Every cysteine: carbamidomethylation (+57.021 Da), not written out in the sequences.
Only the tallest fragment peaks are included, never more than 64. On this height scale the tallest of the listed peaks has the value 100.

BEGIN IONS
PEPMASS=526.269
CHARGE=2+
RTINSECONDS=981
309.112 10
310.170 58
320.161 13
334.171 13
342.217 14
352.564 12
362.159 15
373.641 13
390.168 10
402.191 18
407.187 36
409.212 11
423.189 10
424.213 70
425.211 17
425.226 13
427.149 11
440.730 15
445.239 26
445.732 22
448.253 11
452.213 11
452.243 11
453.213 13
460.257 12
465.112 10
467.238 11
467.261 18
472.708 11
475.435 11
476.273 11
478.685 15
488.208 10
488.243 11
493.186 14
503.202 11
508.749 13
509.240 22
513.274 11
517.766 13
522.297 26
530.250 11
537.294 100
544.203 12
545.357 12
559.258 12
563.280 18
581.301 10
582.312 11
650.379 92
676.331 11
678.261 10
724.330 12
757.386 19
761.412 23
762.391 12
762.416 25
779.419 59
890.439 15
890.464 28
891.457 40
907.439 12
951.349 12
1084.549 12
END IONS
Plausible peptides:
#1 GSQELLNYK (99%)
Modifications: none; Monoisotopic mass: 1050.5346 Da; Matched intensity: 41%; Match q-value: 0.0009; Neutral mass: 1050.523 Da; Order taken from the database: G1-Q3, Y8-K9
Ion assignments: y2 (310.17); y3-NH3 (407.19); y3 (424.21); y7-H2O++ (445.24); y7-NH3++ (445.73); y4 (537.29); y5 (650.38); y6-H2O (761.41); y6-NH3 (762.39); y6 (779.42); y7-NH3 (890.44)

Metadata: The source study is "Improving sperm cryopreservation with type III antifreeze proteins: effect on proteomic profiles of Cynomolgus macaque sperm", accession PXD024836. Experimental condition: organism: Macaca fascicularis; material: sperm. The digestion used trypsin. MS instrument: timsTOF Pro.